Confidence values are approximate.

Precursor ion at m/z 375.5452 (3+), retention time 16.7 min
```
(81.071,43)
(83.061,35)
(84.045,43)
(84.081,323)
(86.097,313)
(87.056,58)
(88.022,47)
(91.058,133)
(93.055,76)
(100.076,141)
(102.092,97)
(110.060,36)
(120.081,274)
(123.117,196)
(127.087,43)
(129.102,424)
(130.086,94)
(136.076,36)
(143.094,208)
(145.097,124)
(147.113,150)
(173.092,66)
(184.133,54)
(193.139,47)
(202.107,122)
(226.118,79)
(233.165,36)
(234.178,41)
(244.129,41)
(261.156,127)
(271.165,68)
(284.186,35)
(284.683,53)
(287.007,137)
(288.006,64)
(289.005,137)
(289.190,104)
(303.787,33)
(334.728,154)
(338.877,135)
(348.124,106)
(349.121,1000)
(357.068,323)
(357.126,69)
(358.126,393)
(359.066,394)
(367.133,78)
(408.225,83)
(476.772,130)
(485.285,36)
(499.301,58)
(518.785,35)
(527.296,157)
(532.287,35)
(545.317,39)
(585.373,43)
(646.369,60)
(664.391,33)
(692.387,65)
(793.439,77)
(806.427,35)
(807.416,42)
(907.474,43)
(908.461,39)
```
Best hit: ATGRAFLFNK
Probability: 99%
Runners-up: none in contention
PTMs: none | Calculated monoisotopic mass: 1123.6138 Da | Precursor error: -0.1 ppm | Intensity explained: 31% | Backbone bonds with an ion: 5 of 9 | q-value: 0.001 | Species: Homo sapiens | Observed mass: 1123.614 Da | Residues whose order the peaks leave open: G3-L7
Peak labels: 129.102 (y1-H2O); 84.081 (immonium K-NH3); 86.097 (immonium L/I); 120.081 (immonium F); 527.296 (y9^2); 147.113 (y1); 476.772 (y8^2); 261.156 (y2); 145.097 (a2); 130.086 (y1-NH3); 408.225 (y3); 173.092 (b2); 87.056 (immonium N); 244.129 (y2-NH3); 518.785 (y9-NH3^2)

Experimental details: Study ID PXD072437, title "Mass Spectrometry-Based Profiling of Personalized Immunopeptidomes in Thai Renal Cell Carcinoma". Sample source (organism): Homo sapiens. The peptides under study were measured in the absence of a protease digestion step. Run on Q Exactive HF.